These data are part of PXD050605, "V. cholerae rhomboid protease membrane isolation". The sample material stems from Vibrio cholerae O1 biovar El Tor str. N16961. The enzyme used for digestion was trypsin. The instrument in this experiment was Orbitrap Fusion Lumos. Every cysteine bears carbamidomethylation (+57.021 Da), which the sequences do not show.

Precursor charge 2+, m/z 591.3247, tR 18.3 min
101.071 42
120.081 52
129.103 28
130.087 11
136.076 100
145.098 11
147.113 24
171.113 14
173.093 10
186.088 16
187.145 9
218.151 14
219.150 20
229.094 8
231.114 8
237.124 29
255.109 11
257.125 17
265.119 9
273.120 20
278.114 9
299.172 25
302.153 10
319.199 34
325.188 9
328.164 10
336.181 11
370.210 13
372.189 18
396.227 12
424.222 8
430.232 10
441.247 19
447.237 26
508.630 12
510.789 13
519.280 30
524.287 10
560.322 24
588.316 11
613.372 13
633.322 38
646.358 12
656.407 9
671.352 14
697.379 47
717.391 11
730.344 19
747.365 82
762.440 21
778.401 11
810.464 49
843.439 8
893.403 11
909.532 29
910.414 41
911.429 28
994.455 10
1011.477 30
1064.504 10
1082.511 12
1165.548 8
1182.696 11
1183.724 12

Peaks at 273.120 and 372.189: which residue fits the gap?
The difference is 99.069, which corresponds to valine (V), residue mass 99.068.

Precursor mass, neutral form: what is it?
Multiplying (m/z − 1.00728) by 2 gives a neutral mass of 1180.635 Da.

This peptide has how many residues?
Length: 11 residues.

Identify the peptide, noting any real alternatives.
GSQVIHIGGWK
Confidence in the match: confident, 99%

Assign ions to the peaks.
147.113: y1; 447.237: y4; 560.322: y5; 697.379: y6; 810.464: y7; 909.532: y8; 273.120: b3; 372.189: b4; 129.103: y1-H2O; 130.087: y1-NH3; 510.789: y9-NH3++; 255.109: b3-H2O; 101.071: imm. Q
Likely co-fragmented peptide: LGQAAFTATYNNAETAK (3+, m/z 590.96): 171.113: b2; 218.151: y2; 299.172: b3; 319.199: y3; 370.210: b4; 441.247: b5; 519.280: y5; 588.316: b6; 633.322: y6; 747.365: y7; 1011.477: y9; 1082.511: y10